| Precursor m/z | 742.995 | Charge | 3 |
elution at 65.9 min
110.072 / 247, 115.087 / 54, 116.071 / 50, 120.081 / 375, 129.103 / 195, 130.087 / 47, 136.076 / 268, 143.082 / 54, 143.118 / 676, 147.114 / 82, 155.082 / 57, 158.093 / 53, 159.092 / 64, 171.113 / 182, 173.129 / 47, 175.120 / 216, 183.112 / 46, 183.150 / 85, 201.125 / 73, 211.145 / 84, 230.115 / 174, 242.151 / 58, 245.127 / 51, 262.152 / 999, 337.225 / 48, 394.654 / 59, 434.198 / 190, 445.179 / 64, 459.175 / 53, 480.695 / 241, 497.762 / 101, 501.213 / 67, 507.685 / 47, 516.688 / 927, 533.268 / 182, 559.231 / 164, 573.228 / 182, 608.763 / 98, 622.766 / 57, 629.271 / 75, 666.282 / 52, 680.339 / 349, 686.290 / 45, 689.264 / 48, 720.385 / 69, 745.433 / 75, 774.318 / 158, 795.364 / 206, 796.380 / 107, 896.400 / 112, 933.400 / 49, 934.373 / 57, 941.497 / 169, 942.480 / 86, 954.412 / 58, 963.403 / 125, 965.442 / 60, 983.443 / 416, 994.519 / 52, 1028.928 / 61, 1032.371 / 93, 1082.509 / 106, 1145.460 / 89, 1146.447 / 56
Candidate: GIMGYVEEDLVSTDFVGDSR with a potassium ion in place of a proton (+37.956 Da) (unlocalised)
Confidence: fairly confident, 90%
Measured neutral mass: 2225.963 Da
Annotation: imm(F) = 120.081 | imm(Y) = 136.076 | a2+ = 143.118 | y1-NH3+ = 158.093 | b2+ = 171.113 | y1+ = 175.120 | y2-NH3+ = 245.127 | y2+ = 262.152 | y4+ = 434.198 | y5+ = 533.268 | y6+ = 680.339 | y18+++ = 686.290 | y7+ = 795.364 | y8+ = 896.400 | y17-H2O++ = 954.412 | y17++ = 963.403 | y9-H2O+ = 965.442 | y9+ = 983.443 | y18++ = 1028.928 | b9+ = 1032.371 | y10+ = 1082.509 | b10+ = 1145.460

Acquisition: Species: Triticum aestivum. Recorded for this sample: material: protoplasts; genotype: transient expression of TaSGT1-GFP; treatment: bait TaSGT1-GFP; time: 16 h after transfection; extract: immunoprecipitation eluate. Protease used: trypsin. Fragmentation used: HCD.